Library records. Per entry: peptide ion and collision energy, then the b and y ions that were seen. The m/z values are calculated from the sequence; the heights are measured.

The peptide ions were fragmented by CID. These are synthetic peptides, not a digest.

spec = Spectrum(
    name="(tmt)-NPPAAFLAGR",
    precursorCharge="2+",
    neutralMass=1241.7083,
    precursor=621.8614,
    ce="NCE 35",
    mzs=[317.687, 344.213, 401.732, 416.262, 441.266, 450.259, 563.330, 609.356, 634.367, 680.393, 705.404, 802.457, 827.461, 899.510, 940.545, 1011.582, 1068.604],
    intensities=[10, 509, 20, 20, 40, 100, 20, 30, 20, 100, 30, 120, 140, 999, 70, 40, 50],
    ion=["y_6²⁺", "b_1", "y_8²⁺", "y_4", "b_2", "y_9²⁺", "y_5", "b_4", "y_6", "b_5", "y_7", "y_8", "b_6", "y_9", "b_7", "b_8", "b_9"]
)

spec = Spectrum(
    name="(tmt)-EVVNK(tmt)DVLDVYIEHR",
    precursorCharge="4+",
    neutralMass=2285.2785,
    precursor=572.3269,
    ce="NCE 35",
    mzs=[175.119, 277.656, 312.178, 359.213, 381.877, 408.722, 420.219, 441.220, 458.281, 466.235, 514.829, 522.777, 539.305, 554.305, 557.350, 621.877, 629.825, 643.365, 671.393, 678.419, 704.730, 717.368, 735.932, 785.466, 808.454, 816.436, 865.475, 866.998, 915.010, 923.540, 931.463, 988.061, 1044.547],
    intensities=[40, 50, 130, 140, 80, 180, 10, 290, 150, 70, 160, 120, 30, 549, 310, 869, 20, 50, 20, 240, 120, 559, 999, 769, 20, 90, 10, 190, 40, 30, 170, 90, 40],
    ion=["y_1", "y_4²⁺", "y_2", "b_1", "y_9³⁺", "y_6²⁺", "y_10³⁺", "y_3", "b_2", "y_7²⁺", "b_5²⁺", "y_8²⁺", "y_11³⁺", "y_4", "b_3", "b_7²⁺", "y_10²⁺", "y_14³⁺", "b_4", "b_8²⁺", "b_14³⁺", "y_5", "b_9²⁺", "b_10²⁺", "y_11²⁺", "y_6", "y_12²⁺", "b_11²⁺", "y_13²⁺", "b_12²⁺", "y_7", "b_13²⁺", "y_8"]
)

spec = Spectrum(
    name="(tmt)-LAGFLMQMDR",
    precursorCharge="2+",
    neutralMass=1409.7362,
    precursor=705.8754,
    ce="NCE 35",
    mzs=[290.146, 343.254, 414.291, 421.186, 471.313, 549.245, 618.381, 680.285, 731.465, 793.370, 862.506, 940.438, 990.564, 997.459, 1068.496, 1121.605, 1236.632],
    intensities=[20, 490, 270, 40, 200, 90, 380, 170, 549, 160, 350, 120, 340, 490, 859, 110, 999],
    ion=["y_2", "b_1", "b_2", "y_3", "b_3", "y_4", "b_4", "y_5", "b_5", "y_6", "b_6", "y_7", "b_7", "y_8", "y_9", "b_8", "b_9"]
)

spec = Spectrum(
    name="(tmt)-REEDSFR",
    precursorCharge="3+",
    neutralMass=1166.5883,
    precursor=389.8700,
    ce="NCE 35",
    mzs=[175.119, 193.639, 205.113, 258.161, 262.627, 322.187, 322.682, 327.148, 380.195, 391.669, 409.219, 423.711, 497.246, 515.314, 524.246, 653.289, 782.332, 846.415],
    intensities=[228, 68, 19, 130, 19, 136, 327, 49, 999, 12, 617, 191, 370, 80, 210, 37, 12, 12],
    ion=["y_1", "b_1²⁺", "y_3²⁺", "b_2²⁺", "y_4²⁺", "y_2", "b_3²⁺", "y_5²⁺", "b_4²⁺", "y_6²⁺", "y_3", "b_5²⁺", "b_6²⁺", "b_2", "y_4", "y_5", "y_6", "b_5"]
)